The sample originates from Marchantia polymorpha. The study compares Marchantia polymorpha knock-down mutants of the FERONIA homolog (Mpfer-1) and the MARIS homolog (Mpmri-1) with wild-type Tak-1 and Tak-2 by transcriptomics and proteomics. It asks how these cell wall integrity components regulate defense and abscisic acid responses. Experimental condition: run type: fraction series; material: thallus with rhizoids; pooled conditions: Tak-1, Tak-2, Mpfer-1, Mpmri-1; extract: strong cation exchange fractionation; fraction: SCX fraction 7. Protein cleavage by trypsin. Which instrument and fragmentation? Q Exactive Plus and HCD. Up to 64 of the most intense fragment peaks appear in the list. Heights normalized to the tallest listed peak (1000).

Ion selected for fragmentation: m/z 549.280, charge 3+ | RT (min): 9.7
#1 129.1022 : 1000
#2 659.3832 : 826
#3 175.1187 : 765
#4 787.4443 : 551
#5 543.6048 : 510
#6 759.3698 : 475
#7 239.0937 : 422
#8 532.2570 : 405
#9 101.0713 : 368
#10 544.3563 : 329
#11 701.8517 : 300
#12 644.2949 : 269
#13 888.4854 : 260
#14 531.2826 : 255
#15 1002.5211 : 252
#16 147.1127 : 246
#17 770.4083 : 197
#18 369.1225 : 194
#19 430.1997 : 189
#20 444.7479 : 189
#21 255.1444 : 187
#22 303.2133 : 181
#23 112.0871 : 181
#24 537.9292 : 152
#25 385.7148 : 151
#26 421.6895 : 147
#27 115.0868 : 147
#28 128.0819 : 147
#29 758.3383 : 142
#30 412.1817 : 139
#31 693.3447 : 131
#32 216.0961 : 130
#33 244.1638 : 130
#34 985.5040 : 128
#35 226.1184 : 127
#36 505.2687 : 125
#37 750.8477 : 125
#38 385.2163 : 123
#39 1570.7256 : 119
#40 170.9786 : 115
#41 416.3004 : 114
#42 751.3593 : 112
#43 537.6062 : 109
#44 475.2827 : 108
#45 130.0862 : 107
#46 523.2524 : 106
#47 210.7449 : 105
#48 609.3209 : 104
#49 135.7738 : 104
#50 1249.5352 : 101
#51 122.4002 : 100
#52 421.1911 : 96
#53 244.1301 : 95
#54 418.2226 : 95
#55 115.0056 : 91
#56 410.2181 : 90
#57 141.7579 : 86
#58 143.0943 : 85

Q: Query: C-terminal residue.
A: Arginine, symbol R.

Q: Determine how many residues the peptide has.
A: Number of residues: 14.

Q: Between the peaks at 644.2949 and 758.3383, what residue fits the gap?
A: The peaks are 114.0434 apart, matching asparagine (N) with residue mass 114.0429.

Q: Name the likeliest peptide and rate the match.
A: KDANSQNTQDQLKR
Confidence: secure
Other contenders: none close

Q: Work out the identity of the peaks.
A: imm. Q at 101.0713 | imm. R-NH3 at 112.0871 | y1 at 175.1187 | int SQ at 216.0961 | b2-H2O at 226.1184 | b2 at 244.1301 | y2 at 303.2133 | y6-H2O++ at 385.2163 | y6-NH3++ at 385.7148 | b4-NH3 at 412.1817 | y3 at 416.3004 | b8-H2O++ at 421.1911 | b8-NH3++ at 421.6895 | b8++ at 430.1997 | y7++ at 444.7479 | precursor-NH3+++ at 543.6048 | y4 at 544.3563 | y10++ at 609.3209 | b6 at 644.2949 | y5 at 659.3832 | y12-NH3++ at 693.3447 | y12++ at 701.8517 | y13-NH3++ at 750.8477 | b7 at 758.3383 | y13++ at 759.3698 | y6-NH3 at 770.4083 | y6 at 787.4443 | y7 at 888.4854 | y8-NH3 at 985.5040 | y8 at 1002.5211